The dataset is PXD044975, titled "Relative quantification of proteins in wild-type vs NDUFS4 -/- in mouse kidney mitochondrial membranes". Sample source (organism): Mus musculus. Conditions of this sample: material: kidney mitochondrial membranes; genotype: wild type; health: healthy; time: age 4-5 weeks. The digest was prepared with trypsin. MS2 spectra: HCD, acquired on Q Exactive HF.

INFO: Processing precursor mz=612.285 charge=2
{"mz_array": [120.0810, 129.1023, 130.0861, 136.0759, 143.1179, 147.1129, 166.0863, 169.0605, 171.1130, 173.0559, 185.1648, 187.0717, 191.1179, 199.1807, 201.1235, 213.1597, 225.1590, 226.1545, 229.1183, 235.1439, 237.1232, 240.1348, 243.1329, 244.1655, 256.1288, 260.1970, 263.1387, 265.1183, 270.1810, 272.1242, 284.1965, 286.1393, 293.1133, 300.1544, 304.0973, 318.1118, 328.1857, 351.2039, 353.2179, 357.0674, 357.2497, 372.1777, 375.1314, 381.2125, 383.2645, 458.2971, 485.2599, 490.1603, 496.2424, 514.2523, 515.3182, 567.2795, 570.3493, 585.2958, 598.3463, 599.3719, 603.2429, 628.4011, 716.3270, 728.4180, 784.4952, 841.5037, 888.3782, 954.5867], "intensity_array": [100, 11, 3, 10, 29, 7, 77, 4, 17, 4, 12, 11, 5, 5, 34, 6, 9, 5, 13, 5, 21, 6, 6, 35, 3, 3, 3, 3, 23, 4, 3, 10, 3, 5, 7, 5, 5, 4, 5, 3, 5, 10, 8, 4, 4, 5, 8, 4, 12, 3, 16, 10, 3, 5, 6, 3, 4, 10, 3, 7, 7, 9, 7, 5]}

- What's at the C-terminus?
  That is phenylalanine (F).

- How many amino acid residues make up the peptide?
  Residues: 12.

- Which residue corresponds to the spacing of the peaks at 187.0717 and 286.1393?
  The spacing of 99.0676 matches valine (V), whose residue mass is 99.0684.

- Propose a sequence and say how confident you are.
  {"EGVLDAMGDVAF": "99%"}

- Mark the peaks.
  166.0863	y1
237.1232	y2
187.0717	b2
286.1393	b3
514.2523	b5
585.2958	b6
716.3270	b7
888.3782	b9
169.0605	b2-H2O
381.2125	b4-H2O
496.2424	b5-H2O
567.2795	b6-H2O
270.1810	int(GVL)
272.1242	int(GDV)
300.1544	int(LDA)
304.0973	int(MGD)
318.1118	int(DAM)
328.1857	int(VLD)
375.1314	int(DAMG)
120.0810	F immonium